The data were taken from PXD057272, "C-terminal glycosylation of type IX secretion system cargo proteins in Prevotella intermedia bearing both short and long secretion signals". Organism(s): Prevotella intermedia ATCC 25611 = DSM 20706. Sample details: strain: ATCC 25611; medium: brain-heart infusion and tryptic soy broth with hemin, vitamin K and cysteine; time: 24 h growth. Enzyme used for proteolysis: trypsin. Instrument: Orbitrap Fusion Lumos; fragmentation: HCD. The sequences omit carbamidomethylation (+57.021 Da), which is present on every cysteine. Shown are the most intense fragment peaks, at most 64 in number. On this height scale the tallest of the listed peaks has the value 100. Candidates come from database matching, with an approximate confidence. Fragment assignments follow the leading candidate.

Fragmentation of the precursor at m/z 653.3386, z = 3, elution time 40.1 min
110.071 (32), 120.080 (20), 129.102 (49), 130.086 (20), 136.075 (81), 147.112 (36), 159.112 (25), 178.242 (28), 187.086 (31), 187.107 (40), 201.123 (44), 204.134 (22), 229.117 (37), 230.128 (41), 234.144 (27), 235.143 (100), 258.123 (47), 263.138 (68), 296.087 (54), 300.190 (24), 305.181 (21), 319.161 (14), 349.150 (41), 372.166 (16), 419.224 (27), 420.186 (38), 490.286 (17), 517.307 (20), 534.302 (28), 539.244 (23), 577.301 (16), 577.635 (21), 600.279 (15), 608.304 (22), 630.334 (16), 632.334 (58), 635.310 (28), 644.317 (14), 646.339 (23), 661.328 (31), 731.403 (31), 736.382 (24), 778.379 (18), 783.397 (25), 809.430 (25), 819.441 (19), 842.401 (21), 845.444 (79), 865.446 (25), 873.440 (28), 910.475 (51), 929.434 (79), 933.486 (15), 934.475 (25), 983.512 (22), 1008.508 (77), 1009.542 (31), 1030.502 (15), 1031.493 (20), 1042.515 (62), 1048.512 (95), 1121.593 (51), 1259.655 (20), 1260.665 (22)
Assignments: -
Candidate sequences: no peptide assigned
Observed mass: 1956.994 Da